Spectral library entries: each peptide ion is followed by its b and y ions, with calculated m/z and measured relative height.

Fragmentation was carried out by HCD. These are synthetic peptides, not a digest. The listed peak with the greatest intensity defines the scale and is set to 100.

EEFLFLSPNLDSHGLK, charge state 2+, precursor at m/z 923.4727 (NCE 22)
1067.548 <100.0> y10
980.516 <87.0> y9
1180.632 <51.0> y11
406.161 <35.0> b3
1327.700 <35.0> y12
666.313 <34.0> b5
779.397 <34.0> b6
519.245 <29.0> b4
866.429 <25.0> b7
794.430 <23.0> y14^2
720.896 <15.0> y13^2
664.354 <10.0> y12^2
259.092 <8.0> b2
541.309 <8.0> y5
317.218 <7.0> y3
1440.785 <6.0> y13
656.336 <5.0> y6
147.113 <3.0> y1
454.277 <3.0> y4
858.951 <3.0> y15^2
883.463 <3.0> y8
590.820 <2.0> y11^2
769.420 <2.0> y7
850.420 <2.0> b15^2
963.482 <2.0> b8
1190.609 <2.0> b10
1529.727 <2.0> b13
1699.833 <2.0> b15
260.197 <1.0> y2
534.278 <1.0> y10^2
1305.636 <1.0> b11

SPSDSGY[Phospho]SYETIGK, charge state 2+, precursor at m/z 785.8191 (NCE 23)
742.303 <100.0> y13^2
204.134 <93.0> y2
387.151 <65.0> b4
1184.487 <65.0> y10
1097.455 <60.0> y9
693.777 <57.0> y12^2
1386.546 <52.0> y12
418.266 <50.0> y4
1299.514 <39.0> y11
474.183 <37.0> b5
185.092 <35.0> b2
1153.372 <31.0> b10
797.404 <28.0> y7
317.218 <25.0> y3
272.124 <23.0> b3
592.747 <14.0> y10^2
1367.504 <14.0> b12
547.309 <12.0> y5
774.234 <11.0> b7
1040.434 <11.0> y8
147.113 <9.0> y1
1254.420 <8.0> b11

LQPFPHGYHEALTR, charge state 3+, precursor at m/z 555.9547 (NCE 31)
590.797 <100.0> y10^2
542.270 <41.0> y9^2
712.857 <34.0> y12^2
242.150 <29.0> b2
946.474 <29.0> y8
1180.586 <12.0> y10
664.331 <11.0> y11^2
726.389 <9.0> y6
460.288 <7.0> y4
589.330 <7.0> y5
1083.533 <7.0> y9
473.741 <5.0> y8^2
889.453 <5.0> y7
175.119 <4.0> y1
363.698 <3.0> y6^2
276.167 <2.0> y2
389.251 <2.0> y3

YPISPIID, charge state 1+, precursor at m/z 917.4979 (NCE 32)
457.266 <100.0> y4
461.239 <93.0> b4
261.123 <52.0> b2
544.298 <38.0> y5
671.376 <37.0> b6
247.129 <36.0> y2
374.207 <28.0> b3
558.292 <17.0> b5
754.435 <17.0> y7
784.460 <15.0> b7
360.213 <8.0> y3

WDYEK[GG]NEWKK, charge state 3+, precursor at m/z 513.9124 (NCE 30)
677.325 <100.0> y9^2
619.812 <68.0> y8^2
147.113 <30.0> y1
704.373 <26.0> y5
275.208 <19.0> y2
461.287 <19.0> y3
538.280 <17.0> y7^2
473.759 <14.0> y6^2
946.510 <12.0> y6
590.330 <11.0> y4
302.114 <9.0> b2
697.312 <9.0> b9^2
1075.553 <8.0> y7
352.690 <2.0> y5^2
594.219 <2.0> b4
1079.443 <2.0> b7

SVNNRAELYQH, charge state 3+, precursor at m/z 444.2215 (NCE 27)
572.778 <100.0> y9^2
156.077 <32.0> y1
187.108 <13.0> b2
515.757 <7.0> y8^2
447.199 <5.0> y3
622.313 <5.0> y10^2
560.283 <4.0> y4
284.135 <3.0> y2
771.374 <2.0> b7
458.735 <1.0> y7^2